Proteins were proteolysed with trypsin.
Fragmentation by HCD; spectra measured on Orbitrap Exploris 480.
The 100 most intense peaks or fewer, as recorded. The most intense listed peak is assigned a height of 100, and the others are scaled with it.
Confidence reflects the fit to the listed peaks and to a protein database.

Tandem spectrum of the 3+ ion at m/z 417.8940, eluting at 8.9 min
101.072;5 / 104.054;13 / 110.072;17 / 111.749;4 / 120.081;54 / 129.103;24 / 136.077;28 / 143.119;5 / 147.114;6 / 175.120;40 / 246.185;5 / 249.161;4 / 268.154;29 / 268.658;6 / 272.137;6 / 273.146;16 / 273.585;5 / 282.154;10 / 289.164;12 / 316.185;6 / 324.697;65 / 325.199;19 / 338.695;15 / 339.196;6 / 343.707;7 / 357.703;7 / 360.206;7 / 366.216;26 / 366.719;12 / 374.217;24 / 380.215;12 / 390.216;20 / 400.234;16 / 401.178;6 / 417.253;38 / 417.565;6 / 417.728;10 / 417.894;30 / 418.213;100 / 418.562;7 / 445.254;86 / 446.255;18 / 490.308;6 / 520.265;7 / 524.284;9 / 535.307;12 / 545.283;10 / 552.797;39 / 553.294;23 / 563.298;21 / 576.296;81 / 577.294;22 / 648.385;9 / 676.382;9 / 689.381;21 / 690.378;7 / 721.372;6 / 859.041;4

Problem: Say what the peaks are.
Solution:
mz,ion
101.072,immonium Q
104.054,immonium M
136.077,immonium Y
175.120,y1
272.137,b2
273.146,b4-H2O++
282.154,b4++
338.695,b5++
339.196,b5++ isotope
374.217,y3
400.234,b3
417.894,prec+++
445.254,y4
446.255,y4 isotope
545.283,b4-H2O
563.298,b4
576.296,y5
648.385,a5
676.382,b5
689.381,y6
690.378,y6 isotope

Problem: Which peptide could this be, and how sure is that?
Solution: RDKYLMAQAR
Reliability: secure

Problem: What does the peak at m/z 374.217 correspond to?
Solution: The ion y3 gives the peak at m/z 374.217; it corresponds to the last 3 residues (QAR), charge 1+.

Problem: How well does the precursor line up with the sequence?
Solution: Against the calculated m/z of 417.8924, the error is +3.8 ppm.

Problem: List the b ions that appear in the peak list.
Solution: b2, b3, b4 and b5.

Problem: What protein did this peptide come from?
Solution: alanine--glyoxylate transaminase (DEACI_1374, A0A8S0XBC2), residues 11 to 20.